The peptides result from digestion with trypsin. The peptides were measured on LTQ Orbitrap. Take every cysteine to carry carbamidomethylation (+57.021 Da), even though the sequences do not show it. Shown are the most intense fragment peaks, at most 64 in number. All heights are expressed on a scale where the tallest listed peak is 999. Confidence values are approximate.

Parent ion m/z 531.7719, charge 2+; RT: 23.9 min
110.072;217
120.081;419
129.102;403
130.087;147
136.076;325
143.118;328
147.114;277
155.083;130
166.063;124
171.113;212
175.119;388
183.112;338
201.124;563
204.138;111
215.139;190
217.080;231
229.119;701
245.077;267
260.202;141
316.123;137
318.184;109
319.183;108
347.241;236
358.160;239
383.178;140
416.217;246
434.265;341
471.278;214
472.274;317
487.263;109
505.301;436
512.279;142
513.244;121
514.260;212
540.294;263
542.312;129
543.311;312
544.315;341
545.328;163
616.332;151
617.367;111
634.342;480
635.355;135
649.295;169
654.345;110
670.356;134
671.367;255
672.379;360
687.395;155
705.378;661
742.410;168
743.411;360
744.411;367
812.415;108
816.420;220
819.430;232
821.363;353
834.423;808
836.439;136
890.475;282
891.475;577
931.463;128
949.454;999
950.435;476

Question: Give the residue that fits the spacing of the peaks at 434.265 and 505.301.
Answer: The step is 71.036; alanine (A) has residue mass 71.037 and matches it.

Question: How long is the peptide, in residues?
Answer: 10 amino acid residues.

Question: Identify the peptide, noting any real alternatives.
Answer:
1. LDEAEASSLK | 99%

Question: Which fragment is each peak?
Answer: 147.114 -> y1, 260.202 -> y2, 434.265 -> y4, 505.301 -> y5, 634.342 -> y6, 705.378 -> y7, 834.423 -> y8, 949.454 -> y9, 229.119 -> b2, 358.160 -> b3, 129.102 -> y1-18, 130.087 -> y1-17, 616.332 -> y6-18, 816.420 -> y8-18, 201.124 -> a2

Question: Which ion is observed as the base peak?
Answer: That's y9 at m/z 949.454, in other words the last 9 residues (DEAEASSLK), charge 1+.

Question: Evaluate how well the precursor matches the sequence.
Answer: Calculated m/z: 531.7693; error: +4.9 ppm.